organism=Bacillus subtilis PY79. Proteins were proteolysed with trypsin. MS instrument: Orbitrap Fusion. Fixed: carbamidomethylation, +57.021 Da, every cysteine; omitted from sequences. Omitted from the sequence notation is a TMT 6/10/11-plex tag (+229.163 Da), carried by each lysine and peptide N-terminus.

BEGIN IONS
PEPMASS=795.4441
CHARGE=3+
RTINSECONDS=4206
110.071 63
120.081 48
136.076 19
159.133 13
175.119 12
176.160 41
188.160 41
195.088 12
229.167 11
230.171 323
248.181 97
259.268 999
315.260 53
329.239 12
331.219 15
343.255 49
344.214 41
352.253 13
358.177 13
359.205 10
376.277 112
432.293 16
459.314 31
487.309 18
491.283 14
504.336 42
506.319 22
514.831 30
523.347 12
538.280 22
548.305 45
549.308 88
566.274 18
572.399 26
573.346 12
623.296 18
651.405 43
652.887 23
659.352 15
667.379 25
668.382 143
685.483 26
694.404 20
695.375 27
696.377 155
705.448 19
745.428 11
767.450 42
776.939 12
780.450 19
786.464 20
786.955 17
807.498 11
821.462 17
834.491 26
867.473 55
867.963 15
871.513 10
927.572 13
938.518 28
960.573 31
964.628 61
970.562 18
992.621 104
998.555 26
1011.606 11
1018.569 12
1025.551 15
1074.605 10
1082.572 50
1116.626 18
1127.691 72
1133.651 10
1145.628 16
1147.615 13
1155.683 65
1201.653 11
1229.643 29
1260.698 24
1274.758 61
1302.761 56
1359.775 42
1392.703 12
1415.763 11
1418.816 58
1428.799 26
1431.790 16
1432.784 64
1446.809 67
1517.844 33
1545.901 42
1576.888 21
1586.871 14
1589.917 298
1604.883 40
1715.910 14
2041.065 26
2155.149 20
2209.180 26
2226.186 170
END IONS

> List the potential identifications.
#1 LYKEYFGSASEFQK (confidence 0.99)

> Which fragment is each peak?
y1+ 376.28
y2+ 504.34
y3+ 651.41
y4+ 780.45
y5+ 867.47
y6+ 938.52
y7+ 1025.55
y8+ 1082.57
y9+ 1229.64
y10+ 1392.70
b1+ 343.26
b2+ 506.32
b3++ 432.29
b4+ 992.62
b5+ 1155.68
b6+ 1302.76
b7+ 1359.78
b8+ 1446.81
b9+ 1517.84
b10+ 1604.88
y2-NH3+ 487.31
b8-H2O+ 1428.80
b10-H2O+ 1586.87
b11-H2O+ 1715.91
a1+ 315.26
a4+ 964.63
a5+ 1127.69
a6+ 1274.76
a8+ 1418.82
a10+ 1576.89
Imm-F 120.08
Imm-Y 136.08
cleaved tag 230.17